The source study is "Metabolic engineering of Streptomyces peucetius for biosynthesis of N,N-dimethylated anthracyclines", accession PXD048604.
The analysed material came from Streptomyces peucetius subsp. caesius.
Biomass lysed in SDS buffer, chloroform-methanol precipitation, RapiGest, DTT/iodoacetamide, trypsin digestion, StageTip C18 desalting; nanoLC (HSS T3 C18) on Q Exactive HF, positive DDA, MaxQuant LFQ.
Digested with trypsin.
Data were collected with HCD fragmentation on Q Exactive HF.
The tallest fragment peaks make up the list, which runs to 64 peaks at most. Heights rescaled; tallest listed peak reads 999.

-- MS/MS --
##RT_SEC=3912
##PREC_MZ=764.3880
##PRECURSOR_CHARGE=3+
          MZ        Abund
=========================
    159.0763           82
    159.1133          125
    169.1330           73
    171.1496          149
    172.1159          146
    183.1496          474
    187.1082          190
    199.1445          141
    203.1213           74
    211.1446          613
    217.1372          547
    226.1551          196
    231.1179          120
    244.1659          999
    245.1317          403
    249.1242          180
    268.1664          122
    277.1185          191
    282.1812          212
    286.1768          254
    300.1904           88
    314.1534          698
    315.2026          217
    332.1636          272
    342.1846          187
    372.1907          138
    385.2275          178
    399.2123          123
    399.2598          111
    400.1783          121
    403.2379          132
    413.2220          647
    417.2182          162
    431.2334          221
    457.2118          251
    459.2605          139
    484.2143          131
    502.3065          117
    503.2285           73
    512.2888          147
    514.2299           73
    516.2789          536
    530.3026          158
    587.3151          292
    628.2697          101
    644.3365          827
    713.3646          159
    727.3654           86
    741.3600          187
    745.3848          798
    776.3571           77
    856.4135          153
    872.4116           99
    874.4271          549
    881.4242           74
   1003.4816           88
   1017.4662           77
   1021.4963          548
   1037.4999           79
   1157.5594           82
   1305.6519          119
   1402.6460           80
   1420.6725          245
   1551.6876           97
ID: MLSVVPLMN(+0.98)GGGLFETGAGGSAPK (98%)
PTMs: deamidation on N9 | Intensity explained: 85% | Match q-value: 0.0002 | Source protein: Isocitrate dehydrogenase [NADP] (OGH68_02870, A0ABY6I0M4) | Organism: Streptomyces peucetius | Observed mass: 2290.142 Da | Stretches of unproven order: M1-L2, P6-L7, G20-S21, P23-K24
Fragment assignments: int TG 159.0763, int SV-CO 159.1133, int VV-CO 171.1496, int PL-CO 183.1496, int SV 187.1082, int VV 199.1445, int PL 211.1446, a2 217.1372, y2-H2O 226.1551, y2 244.1659, b2 245.1317, int FE-CO 249.1242, int SVV-H2O 268.1664, int FE 277.1185, int LSV-H2O 282.1812, int SVV 286.1768, int LSV 300.1904, b3-H2O 314.1534, y3 315.2026, b3 332.1636, int PLM 342.1846, int LSVV 399.2598, a4 403.2379, b4-H2O 413.2220, b4 431.2334, int PLMN(+0.98) 457.2118, y5 459.2605, a5 502.3065, b5-H2O 512.2888, int PLMN(+0.98)G 514.2299, y6 516.2789, b5 530.3026, y7 587.3151, y8 644.3365, y9 745.3848, y17++ 776.3571, y10-H2O 856.4135, y10 874.4271, y19++ 881.4242, y11-H2O 1003.4816, y11 1021.4963, b12 1157.5594, y15 1305.6519, y16 1420.6725